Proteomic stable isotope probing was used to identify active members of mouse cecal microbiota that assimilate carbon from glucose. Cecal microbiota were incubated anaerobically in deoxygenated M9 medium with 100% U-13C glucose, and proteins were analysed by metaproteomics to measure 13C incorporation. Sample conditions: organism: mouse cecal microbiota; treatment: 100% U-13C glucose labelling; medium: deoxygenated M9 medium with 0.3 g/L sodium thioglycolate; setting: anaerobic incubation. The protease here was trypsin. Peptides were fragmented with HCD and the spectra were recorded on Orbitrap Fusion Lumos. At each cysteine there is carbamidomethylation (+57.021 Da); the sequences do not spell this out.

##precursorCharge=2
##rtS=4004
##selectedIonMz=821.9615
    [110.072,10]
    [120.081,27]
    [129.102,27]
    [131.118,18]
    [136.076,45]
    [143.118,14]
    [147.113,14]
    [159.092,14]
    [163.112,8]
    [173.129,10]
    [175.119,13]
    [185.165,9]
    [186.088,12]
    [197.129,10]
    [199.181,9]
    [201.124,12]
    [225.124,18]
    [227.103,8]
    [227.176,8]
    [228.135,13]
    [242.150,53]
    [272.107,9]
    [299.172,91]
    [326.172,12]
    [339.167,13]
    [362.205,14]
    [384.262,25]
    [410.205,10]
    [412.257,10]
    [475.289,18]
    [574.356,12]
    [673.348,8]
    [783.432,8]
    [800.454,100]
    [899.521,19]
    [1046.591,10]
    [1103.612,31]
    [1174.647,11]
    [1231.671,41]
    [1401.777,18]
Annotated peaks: nothing assigned
Best match: unidentified